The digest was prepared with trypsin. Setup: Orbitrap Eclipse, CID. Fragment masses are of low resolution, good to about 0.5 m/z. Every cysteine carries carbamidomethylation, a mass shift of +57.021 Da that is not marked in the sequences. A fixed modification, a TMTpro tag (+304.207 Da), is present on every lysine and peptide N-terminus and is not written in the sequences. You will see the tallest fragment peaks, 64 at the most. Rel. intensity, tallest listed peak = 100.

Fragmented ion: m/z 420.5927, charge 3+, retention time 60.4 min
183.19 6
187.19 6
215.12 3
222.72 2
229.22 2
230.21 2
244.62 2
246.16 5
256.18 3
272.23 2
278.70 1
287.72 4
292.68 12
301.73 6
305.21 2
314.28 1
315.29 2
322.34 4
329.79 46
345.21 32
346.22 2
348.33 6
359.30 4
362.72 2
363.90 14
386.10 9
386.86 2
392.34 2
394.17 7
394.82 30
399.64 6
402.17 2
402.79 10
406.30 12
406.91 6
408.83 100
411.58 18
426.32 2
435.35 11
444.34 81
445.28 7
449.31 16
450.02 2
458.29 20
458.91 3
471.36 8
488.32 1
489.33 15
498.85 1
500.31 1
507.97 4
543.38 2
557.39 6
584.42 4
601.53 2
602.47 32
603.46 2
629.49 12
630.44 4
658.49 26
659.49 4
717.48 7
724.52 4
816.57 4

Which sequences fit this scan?
PSIDVVVAR - 99%

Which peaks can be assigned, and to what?
ion	m/z
y4++	222.72
y2	246.16
y6++	329.79
y3	345.21
b4++	359.30
y7++	386.10
b5++	408.83
y4	444.34
y4 iso1	445.28
b6-H2O++	449.31
b6++	458.29
b2-H2O	471.36
b2	489.33
b7++	507.97
b3-H2O	584.42
b3	602.47
b3 iso1	603.46
y6	658.49
y6 iso1	659.49
b4	717.48
b5	816.57

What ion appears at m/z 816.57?
That's b5 at m/z 816.57, in other words the first 5 residues (PSIDV), charge 1+.

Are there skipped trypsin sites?
Count: 0.

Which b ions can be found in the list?
b2, b3, b4, b5, b6 and b7.